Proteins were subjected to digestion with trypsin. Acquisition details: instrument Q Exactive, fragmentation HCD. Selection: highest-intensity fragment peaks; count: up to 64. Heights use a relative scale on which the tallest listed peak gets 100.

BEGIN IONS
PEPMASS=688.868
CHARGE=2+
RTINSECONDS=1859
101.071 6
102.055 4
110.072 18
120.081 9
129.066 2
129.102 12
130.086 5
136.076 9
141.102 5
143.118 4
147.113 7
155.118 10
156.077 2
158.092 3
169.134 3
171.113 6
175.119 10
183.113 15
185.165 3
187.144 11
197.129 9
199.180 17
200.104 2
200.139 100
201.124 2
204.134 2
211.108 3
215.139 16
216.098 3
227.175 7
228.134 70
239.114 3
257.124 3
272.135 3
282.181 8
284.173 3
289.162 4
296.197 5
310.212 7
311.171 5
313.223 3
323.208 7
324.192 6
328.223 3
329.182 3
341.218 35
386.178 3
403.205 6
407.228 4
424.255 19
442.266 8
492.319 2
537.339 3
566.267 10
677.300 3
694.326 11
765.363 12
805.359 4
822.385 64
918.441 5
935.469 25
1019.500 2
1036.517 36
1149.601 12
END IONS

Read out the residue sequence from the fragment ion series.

The neutral mass is 1375.721 Da for the 2+ precursor at m/z 688.868.

The y series goes from the C-terminus, and its starting value is water plus a proton (19.018):
y1 175.119: +156.101 = R
y2 289.162: +114.043 = N
y3 403.205: +114.043 = N
y4 566.267: +163.062 = Y
y5 694.326: +128.059 = Q
y6 765.363: +71.037 = A
y7 822.385: +57.022 = G
y8 935.469: +113.084 = L/I
y9 1036.517: +101.048 = T
y10 1149.601: +113.084 = L/I
From the last y ion to the whole peptide (MH+): 227.13 = tentatively A + R, or L/I + N, or Q + V, order unknown

b ions: N-terminus first, starting mass one proton (1.007):
b2 228.134: +227.127 = tentatively A + R, or L/I + N, or Q + V, order unknown
b3 341.218: +113.084 = L/I
b4 442.266: +101.048 = T

These steps get as far as [227.127 Da]LTLGAQYNNR, leaving the gaps open. Read L as L or I.

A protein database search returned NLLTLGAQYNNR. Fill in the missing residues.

227.127: NL, 227.127 by calculation
Calculated mass 1375.721 Da; observed 1375.721 Da.

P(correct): 0.99
Ion assignments: a2 at 200.139; b2 at 228.134; y7 at 822.385; y9 at 1036.517; b3 at 341.218; y8 at 935.469; b4-H2O at 424.255; int. LL-CO at 199.180; int. LT at 215.139; y6 at 765.363; y10 at 1149.601; y5 at 694.326; int. LT-CO at 187.144; y1 at 175.119; y4 at 566.267; Y immonium at 136.076; int. LT-H2O at 197.129; b4 at 442.266; int. LLT-H2O at 310.212; int. LL at 227.175; b3-H2O at 323.208; Q immonium at 101.071; y3 at 403.205; b3-NH3 at 324.192; int. LG at 171.113; y8-NH3 at 918.441; int. LG-CO at 143.118; y7-NH3 at 805.359; y2 at 289.162; b2-NH3 at 211.108; a3 at 313.223; y3-NH3 at 386.178; int. LLT at 328.223; y2-NH3 at 272.135; int. GAQ at 257.124; b5-H2O at 537.339; y5-NH3 at 677.300; y1-NH3 at 158.092; int. GA at 129.066; int. AQ at 200.104